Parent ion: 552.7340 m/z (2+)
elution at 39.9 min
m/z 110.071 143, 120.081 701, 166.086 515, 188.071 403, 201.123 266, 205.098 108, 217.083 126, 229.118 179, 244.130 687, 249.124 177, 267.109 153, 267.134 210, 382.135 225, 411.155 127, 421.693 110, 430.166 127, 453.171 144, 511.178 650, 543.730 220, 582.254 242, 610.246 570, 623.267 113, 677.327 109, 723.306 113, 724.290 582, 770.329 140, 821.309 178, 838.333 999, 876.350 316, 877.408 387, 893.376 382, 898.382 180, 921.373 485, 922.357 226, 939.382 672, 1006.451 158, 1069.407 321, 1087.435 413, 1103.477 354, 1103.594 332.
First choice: DEHEVNNTF (0.99)
Formula: C46H65N13O19
Intensity explained: 62%
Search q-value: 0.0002
Observed mass: 1103.453 Da
Stretches of unproven order: D1-H3
Annotated peaks: 838.333 (b7), 120.081 (imm. F), 939.382 (b8), 511.178 (b4), 724.290 (b6), 610.246 (b5), 166.086 (y1), 921.373 (b8-H2O), 201.123 (internal EV-CO), 582.254 (a5), 922.357 (b8-NH3), 382.135 (b3), 543.730 (precursor-H2O 2+), 267.134 (y2), 229.118 (internal EV), 821.309 (b7-NH3), 249.124 (y2-H2O), 267.109 (internal EH), 110.071 (imm. H), 411.155 (b7-NH3 2+), 217.083 (a2), 421.693 (y7-H2O 2+)

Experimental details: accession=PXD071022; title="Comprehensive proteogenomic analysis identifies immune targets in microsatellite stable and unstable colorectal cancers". Sample: Homo sapiens. Sample details: material: primary tumor tissue (large intestine); clinical group: colorectal adenocarcinoma; extract: HLA class I peptides (W6/32 immunoprecipitation). Protease digestion: not performed. The mass spectrometer used for acquisition was Orbitrap Ascend.